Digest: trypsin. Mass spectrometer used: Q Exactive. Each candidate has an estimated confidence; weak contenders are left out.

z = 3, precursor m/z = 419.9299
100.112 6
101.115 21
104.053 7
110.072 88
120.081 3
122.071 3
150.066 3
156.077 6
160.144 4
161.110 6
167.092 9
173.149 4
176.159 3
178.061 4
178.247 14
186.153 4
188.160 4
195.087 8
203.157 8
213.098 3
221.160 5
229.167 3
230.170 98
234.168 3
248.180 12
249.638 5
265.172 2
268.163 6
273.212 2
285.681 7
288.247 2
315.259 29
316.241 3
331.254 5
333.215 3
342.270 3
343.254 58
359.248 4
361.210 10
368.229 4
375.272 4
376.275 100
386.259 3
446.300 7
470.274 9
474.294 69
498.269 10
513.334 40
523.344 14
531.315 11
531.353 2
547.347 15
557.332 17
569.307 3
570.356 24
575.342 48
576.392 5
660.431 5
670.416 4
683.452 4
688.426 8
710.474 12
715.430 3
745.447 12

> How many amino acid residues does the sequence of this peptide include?
7 residues in total.

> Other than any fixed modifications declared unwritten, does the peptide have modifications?
Yes, the peptide is modified: a TMT 6/10/11-plex tag on the N-terminus and a TMT 6/10/11-plex tag on K7.

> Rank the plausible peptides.
(+229.16)-IMTLGHK(+229.16)
ID confidence: secure
Close rivals: -

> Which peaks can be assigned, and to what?
376.275 -> y1, 230.170 -> intact tag, 110.072 -> immonium H, 474.294 -> b2, 343.254 -> b1, 575.342 -> b3, 513.334 -> y2, 315.259 -> a1, 570.356 -> y3, 557.332 -> b3-H2O, 547.347 -> a3, 745.447 -> b5, 167.092 -> internal GH-CO, 688.426 -> b4, 195.087 -> internal GH, 446.300 -> a2, 285.681 -> y3(2+), 104.053 -> immonium M, 660.431 -> a4, 670.416 -> b4-H2O, 359.248 -> y1-NH3

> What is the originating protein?
Kinesin-like protein KIF3A (KIF3A, Q9Y496), residues 198 to 204.

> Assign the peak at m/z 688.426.
The identity of the m/z 688.426 peak is b4: the first 4 residues (IMTL), charge 1+.